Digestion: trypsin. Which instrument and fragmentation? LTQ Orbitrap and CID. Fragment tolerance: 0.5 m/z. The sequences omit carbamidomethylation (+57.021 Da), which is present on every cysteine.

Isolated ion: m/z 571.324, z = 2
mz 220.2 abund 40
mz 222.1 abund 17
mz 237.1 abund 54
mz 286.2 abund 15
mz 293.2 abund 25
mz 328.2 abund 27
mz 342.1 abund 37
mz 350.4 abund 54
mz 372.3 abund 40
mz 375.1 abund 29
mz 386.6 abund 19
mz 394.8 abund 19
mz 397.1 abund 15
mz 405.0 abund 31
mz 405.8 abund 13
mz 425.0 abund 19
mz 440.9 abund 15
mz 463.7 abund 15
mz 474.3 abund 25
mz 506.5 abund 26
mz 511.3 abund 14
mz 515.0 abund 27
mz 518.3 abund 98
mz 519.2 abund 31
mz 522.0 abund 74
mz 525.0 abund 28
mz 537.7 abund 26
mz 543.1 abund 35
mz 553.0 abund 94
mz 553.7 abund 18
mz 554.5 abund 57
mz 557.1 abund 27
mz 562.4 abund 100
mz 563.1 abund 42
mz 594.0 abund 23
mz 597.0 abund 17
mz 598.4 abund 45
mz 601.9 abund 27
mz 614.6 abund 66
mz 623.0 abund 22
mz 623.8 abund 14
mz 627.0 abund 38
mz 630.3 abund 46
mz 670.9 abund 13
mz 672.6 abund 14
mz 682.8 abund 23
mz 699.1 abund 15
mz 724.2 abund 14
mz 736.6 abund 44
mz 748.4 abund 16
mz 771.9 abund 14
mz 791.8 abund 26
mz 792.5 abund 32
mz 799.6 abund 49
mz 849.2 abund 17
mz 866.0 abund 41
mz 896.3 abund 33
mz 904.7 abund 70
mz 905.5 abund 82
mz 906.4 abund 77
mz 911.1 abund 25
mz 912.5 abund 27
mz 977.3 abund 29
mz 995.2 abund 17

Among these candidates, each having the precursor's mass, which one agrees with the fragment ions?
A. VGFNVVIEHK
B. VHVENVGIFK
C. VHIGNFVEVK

Answer: C

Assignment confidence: 0.99
Peak assignments:
- 562.4: precursor-H2O^2
- 905.5: y8
- 522.0: y9^2
- 237.1: b2
- 350.4: b3
- 896.3: b8
- 792.5: y7
- 375.1: y3
- 474.3: y4